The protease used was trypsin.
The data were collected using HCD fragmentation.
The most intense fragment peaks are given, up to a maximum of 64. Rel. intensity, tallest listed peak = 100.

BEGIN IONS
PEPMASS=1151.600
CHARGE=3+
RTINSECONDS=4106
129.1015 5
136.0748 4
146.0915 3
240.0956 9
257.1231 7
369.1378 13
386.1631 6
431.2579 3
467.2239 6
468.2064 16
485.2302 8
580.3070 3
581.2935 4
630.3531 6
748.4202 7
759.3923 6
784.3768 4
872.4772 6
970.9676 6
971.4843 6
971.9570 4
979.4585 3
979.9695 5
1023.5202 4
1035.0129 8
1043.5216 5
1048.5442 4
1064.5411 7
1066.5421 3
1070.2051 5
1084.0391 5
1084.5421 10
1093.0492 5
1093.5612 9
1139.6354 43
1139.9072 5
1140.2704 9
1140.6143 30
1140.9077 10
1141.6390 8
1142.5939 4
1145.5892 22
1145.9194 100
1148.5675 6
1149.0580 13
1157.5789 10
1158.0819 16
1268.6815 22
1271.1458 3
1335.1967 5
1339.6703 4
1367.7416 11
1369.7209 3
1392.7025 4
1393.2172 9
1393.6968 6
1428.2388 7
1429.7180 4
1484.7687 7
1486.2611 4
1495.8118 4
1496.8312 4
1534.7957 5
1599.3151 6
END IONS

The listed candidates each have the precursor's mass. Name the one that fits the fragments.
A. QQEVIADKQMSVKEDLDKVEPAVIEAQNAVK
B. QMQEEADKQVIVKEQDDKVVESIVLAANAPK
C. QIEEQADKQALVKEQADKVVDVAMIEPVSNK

The answer is A. How many b and y ions does each candidate match? 20 for A, 0 for B and 1 for C.

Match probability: 0.99
Matched peaks: 431.2579 -> y4+, 630.3531 -> y6+, 759.3923 -> y7+, 872.4772 -> y8+, 1139.6354 -> y11+, 1268.6815 -> y12+, 1367.7416 -> y13+, 1495.8118 -> y14+, 748.4202 -> y14++, 1048.5442 -> y19++, 1271.1458 -> y23++, 1335.1967 -> y24++, 1392.7025 -> y25++, 1428.2388 -> y26++, 1484.7687 -> y27++, 257.1231 -> b2+, 386.1631 -> b3+, 485.2302 -> b4+, 784.3768 -> b7+, 979.4585 -> b17++, 1043.5216 -> b18++, 1093.0492 -> b19++, 1157.5789 -> b20++, 129.1015 -> y1-H2O+, 240.0956 -> b2-NH3+, 369.1378 -> b3-NH3+, 467.2239 -> b4-H2O+, 468.2064 -> b4-NH3+, 580.3070 -> b5-H2O+, 581.2935 -> b5-NH3+, 1339.6703 -> b12-H2O+, 970.9676 -> b17-NH3++, 1035.0129 -> b18-NH3++, 1084.0391 -> b19-H2O++, 1084.5421 -> b19-NH3++, 1148.5675 -> b20-H2O++, 1149.0580 -> b20-NH3++, 1145.5892 -> parent-H2O+++, 1145.9194 -> parent-NH3+++, 1158.0819 -> b20++ M+1